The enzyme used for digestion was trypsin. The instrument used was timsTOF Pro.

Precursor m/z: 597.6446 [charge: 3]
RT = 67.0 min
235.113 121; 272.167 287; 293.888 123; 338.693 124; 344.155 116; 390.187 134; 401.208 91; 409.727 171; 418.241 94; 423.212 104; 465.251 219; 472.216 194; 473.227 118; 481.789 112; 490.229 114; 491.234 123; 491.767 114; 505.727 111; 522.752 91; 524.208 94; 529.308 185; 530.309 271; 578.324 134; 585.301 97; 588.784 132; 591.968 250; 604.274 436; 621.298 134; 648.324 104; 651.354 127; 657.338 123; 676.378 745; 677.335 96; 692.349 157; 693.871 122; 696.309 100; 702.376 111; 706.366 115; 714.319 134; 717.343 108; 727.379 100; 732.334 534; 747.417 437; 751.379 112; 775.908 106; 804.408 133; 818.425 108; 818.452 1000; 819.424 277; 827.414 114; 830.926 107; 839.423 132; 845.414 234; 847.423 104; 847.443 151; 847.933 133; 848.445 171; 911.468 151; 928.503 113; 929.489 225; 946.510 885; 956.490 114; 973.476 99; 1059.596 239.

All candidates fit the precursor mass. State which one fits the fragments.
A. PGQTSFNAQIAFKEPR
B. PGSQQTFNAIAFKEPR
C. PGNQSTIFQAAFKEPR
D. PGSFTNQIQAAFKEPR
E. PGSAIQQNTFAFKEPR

D

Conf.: 99%
Fragment assignments: 272.17 -> y2, 338.69 -> y5^2+, 344.16 -> internal TNQ, 401.21 -> y3, 409.73 -> y7^2+, 418.24 -> internal AAFK, 465.25 -> y8-17^2+, 472.22 -> b5-18, 490.23 -> b5, 529.31 -> y4, 530.31 -> y9^2+, 591.97 -> prec-17^3+, 604.27 -> b6, 651.35 -> y11^2+, 676.38 -> y5, 714.32 -> b7-18, 732.33 -> b7, 747.42 -> y6, 751.38 -> b14-18^2+, 818.45 -> y7, 827.41 -> b8-18, 845.41 -> b8, 847.44 -> y15^2+, 928.50 -> y8-18, 929.49 -> y8-17, 946.51 -> y8, 973.48 -> b9, 1059.60 -> y9